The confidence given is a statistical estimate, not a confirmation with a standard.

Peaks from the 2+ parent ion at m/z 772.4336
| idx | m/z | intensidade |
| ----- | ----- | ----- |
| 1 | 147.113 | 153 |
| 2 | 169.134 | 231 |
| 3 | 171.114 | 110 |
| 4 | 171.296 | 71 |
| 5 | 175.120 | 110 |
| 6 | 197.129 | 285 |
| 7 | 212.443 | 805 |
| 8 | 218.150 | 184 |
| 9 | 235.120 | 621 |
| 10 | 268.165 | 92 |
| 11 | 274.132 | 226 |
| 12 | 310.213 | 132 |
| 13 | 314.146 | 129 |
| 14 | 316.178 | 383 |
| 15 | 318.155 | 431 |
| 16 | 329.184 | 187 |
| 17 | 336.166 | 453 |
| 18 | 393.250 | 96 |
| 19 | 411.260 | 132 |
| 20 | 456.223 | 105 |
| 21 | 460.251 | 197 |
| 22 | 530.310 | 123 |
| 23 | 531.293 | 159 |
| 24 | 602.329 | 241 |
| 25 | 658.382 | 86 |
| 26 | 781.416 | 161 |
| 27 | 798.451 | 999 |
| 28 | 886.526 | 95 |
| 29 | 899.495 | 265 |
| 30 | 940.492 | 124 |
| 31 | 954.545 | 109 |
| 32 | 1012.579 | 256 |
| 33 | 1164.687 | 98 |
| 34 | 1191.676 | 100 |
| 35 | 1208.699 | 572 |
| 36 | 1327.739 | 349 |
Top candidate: TPHPVLTPVAANQAK
Confidence: very high, 99%
PTMs: none; Calculated mass: 1542.8518 Da; Mass error: +0.5 ppm; Matched intensity: 73%; Backbone bonds with an ion: 9 of 14; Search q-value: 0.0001; Protein: Nuclear pore complex protein Nup214 (NUP214, P35658); Stretches of unproven order: T1-H3, P4-V5, P8-V9, N12-Q13
Peak assignments: y1 (147.113); PV-CO internal (169.134); a2 (171.114); PV internal (197.129); y2 (218.150); PH internal (235.120); PVA internal (268.165); PVL internal (310.213); ANQ internal (314.146); b3-H2O (318.155); y3-NH3 (329.184); b3 (336.166); PVLT internal (411.260); y4 (460.251); y5 (531.293); y6 (602.329); y8-NH3 (781.416); y8 (798.451); y9 (899.495); y10 (1012.579); y12-NH3 (1191.676); y12 (1208.699); y13-H2O (1327.739)

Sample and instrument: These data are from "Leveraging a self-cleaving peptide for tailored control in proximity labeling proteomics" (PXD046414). This one is from Homo sapiens. Sample conditions: material: cells; extract: streptavidin pull-down of biotinylated proteins. Protein cleavage by trypsin. For these measurements the instrument was Q Exactive HF. Note that fragments of known charge are reported as if singly charged.